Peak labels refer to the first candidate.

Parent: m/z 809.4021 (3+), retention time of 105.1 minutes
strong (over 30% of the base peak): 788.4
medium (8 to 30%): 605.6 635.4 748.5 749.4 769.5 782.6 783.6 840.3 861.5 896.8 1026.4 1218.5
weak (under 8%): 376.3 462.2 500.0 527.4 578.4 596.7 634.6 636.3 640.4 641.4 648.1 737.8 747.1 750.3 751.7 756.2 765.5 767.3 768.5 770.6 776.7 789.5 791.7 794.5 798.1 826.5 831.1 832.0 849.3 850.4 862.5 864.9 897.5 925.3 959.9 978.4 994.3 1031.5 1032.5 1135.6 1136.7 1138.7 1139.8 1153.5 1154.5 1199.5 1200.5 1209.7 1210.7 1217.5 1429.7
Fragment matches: [(376.3, "y1 +K[+229.1629]"), (578.4, "y3 +SD"), (635.4, "y4 +G"), (748.5, "y5 +L"), (861.5, "y6 +L"), (1209.7, "y9 +PNH"), (605.6, "y9(2+)"), (767.3, "b4"), (1031.5, "b6 +YT"), (1217.5, "b7 +W"), (840.3, "b11(2+)"), (896.8, "b12(2+) +L"), (1026.4, "b15(2+) +GSD"), (1199.5, "b7-18"), (636.3, "y4+i"), (749.4, "y5+i"), (862.5, "y6+i"), (1032.5, "b6+i"), (1200.5, "b7-18+i")]
Shortlist:
- [+229.1629]-M[+15.9949]TC[+57.0215]EYTWPNHLLGSDK[+229.1629] | 99%
Monoisotopic mass: 2425.1812 Da | Mass error: +1.3 ppm | Share of listed intensity explained: 39% | Cleavages seen: 8 of 15 | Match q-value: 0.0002 | Source protein: Unconventional myosin-Ig (MYO1G, B0I1T2) | Protein positions: 653-668 | Order not fixed by the main ion series: M1-E4, Y5-T6, P8-H10, S14-D15

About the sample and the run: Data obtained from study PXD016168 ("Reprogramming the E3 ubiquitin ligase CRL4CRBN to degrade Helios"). The sample under study is from Homo sapiens. Recorded for this sample: run type: fraction series; strain: Jurkat; material: cells; health: T-cell acute lymphoblastic leukemia cell line; time: 4 hours; tmt channels: vehicle (DMSO) x3, ALV1 1 µM, ALV2 1 µM; fraction: 9. The protease here was trypsin. Spectra were acquired by CID fragmentation; the instrument was Orbitrap Fusion Lumos. Fragment tolerance: 0.5 m/z.